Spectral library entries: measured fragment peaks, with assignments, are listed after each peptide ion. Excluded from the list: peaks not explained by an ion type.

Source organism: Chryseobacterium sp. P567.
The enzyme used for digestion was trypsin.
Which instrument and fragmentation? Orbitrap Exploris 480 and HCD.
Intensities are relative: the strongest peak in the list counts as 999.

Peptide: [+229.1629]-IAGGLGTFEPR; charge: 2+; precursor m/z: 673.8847
  [112.087, 43] <imm. R-NH3>
  [120.081, 142] <imm. F>
  [157.108, 14] <y1-H2O>
  [158.092, 53] <y1-NH3>
  [175.119, 179] <y1>
  [230.170, 504] <cleaved tag>
  [254.161, 28] <y2-H2O>
  [255.145, 291] <y2-NH3>
  [272.171, 999] <y2>
  [277.119, 21] <internal FE>
  [315.259, 217] <a1>
  [343.254, 257] <b1>
  [386.295, 20] <a2>
  [401.214, 14] <y3>
  [414.291, 124] <b2>
  [471.313, 52] <b3>
  [528.334, 113] <b4>
  [548.281, 19] <y4>
  [613.423, 50] <a5>
  [641.418, 110] <b5>
  [664.878, 43] <parent-H2O^2>
  [698.439, 112] <b6>
  [706.351, 40] <y6>
  [771.492, 41] <a7>
  [781.475, 63] <b7-H2O>
  [799.486, 218] <b7>
  [819.435, 18] <y7>
  [876.454, 39] <y8>
  [918.560, 56] <a8>
  [928.544, 38] <b8-H2O>
  [933.477, 153] <y9>
  [946.554, 135] <b8>
  [1004.514, 427] <y10>
  [1047.601, 93] <a9>
  [1057.586, 14] <b9-H2O>
  [1075.597, 369] <b9>
Probability: 99%

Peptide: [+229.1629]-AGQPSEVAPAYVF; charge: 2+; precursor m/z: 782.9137
  [120.081, 211] <imm. F>
  [136.076, 696] <imm. Y>
  [230.170, 929] <cleaved tag>
  [240.134, 114] <internal APA>
  [265.155, 86] <y2>
  [332.160, 444] <internal PAY>
  [431.228, 76] <internal PAYV>
  [458.291, 105] <a3>
  [486.287, 553] <b3>
  [670.371, 122] <b5>
  [771.419, 106] <a6>
  [799.413, 977] <b6>
  [870.486, 154] <a7>
  [898.481, 700] <b7>
  [941.524, 82] <a8>
  [969.519, 999] <b8>
  [1137.608, 248] <b10>
Probability: 99%